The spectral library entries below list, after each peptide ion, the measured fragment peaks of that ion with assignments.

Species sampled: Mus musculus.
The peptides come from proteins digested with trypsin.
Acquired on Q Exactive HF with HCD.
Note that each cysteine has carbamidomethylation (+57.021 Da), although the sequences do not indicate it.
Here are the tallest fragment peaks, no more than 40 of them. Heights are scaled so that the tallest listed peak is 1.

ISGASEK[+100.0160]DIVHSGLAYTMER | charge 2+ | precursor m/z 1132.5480
1164.547;1.00 (y10),1027.488;0.77 (y9),175.119;0.54 (y1),1263.615;0.51 (y11),940.456;0.39 (y8),536.250;0.31 (y4),
888.395;0.30 (b8),699.312;0.29 (y5),1082.541;0.28 (b10-H2O),770.351;0.28 (y6),184.097;0.25,1124.043;0.25 (precursor-NH3^2),
1491.727;0.19 (y13),1376.698;0.18 (y12),240.134;0.16 (b3-H2O),435.203;0.15 (y3),1123.551;0.15 (precursor-H2O^2),560.218;0.15 (SEK[+100.0160]D internal),
860.419;0.14 (y14^2),1032.990;0.14 (y18^2 iso1),344.145;0.14 (K[+100.0160]D internal),870.383;0.14 (b8-H2O),258.145;0.14 (b3),968.960;0.12,
445.193;0.12 (SEK[+100.0160] internal),432.173;0.12,414.161;0.12,775.309;0.11,301.186;0.11 (a4),304.162;0.11 (y2),
201.123;0.11 (b2),216.098;0.11 (SGA internal),1237.609;0.11 (b11),1001.482;0.10 (b9),329.182;0.10 (b4),773.369;0.10 (b7),
1032.489;0.10 (y18^2),642.272;0.10,1076.005;0.10 (y19^2),457.230;0.09 (K[+100.0160]DI internal)
Conf.: 0.99

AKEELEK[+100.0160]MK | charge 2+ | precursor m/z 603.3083
129.102;1.00 (y1-H2O),184.097;0.52,110.072;0.30,361.172;0.24,217.585;0.20,156.077;0.18,
261.156;0.16,229.118;0.16,201.123;0.16,247.129;0.15,147.113;0.13 (y1),200.140;0.13 (b2),
1006.483;0.11 (y7),183.113;0.09 (b2-NH3),175.119;0.09,215.138;0.09,130.086;0.06 (y1-NH3),635.306;0.06 (y4),
506.262;0.06 (y3),340.153;0.06,101.071;0.06,240.135;0.05,343.204;0.05,329.182;0.05 (b3),
228.135;0.05,226.118;0.05,200.103;0.05,315.210;0.05,278.152;0.05 (y2),258.144;0.05,
225.123;0.05,257.112;0.05,567.788;0.05 (y8^2),344.145;0.04,342.204;0.04,503.385;0.04,
197.128;0.04,339.165;0.04,260.197;0.04,211.107;0.04
Conf.: 0.99

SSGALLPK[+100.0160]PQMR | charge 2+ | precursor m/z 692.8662
120.081;1.00,856.433;0.75 (y6),184.096;0.34,217.097;0.26,489.270;0.25,303.129;0.23 (b4),
314.207;0.22,342.202;0.20,129.102;0.19,531.272;0.19 (y4),416.214;0.17 (b5),227.102;0.16,
245.092;0.16,262.118;0.16,756.418;0.15,199.107;0.13,371.191;0.13,398.203;0.13 (b5-H2O),
428.722;0.12 (y6^2),201.123;0.12,147.113;0.12,268.165;0.12,214.082;0.11 (b3-H2O),969.519;0.11 (y7),
232.092;0.11 (b3),175.119;0.11 (y1),285.118;0.11 (b4-H2O),136.076;0.09,197.129;0.09,155.081;0.09,
833.440;0.09,110.071;0.09,732.387;0.09,275.135;0.09 (a4),443.176;0.08,388.219;0.08 (a5),
242.150;0.08 (GAL internal),759.384;0.07 (y5),332.229;0.07,130.086;0.07
Conf.: 0.99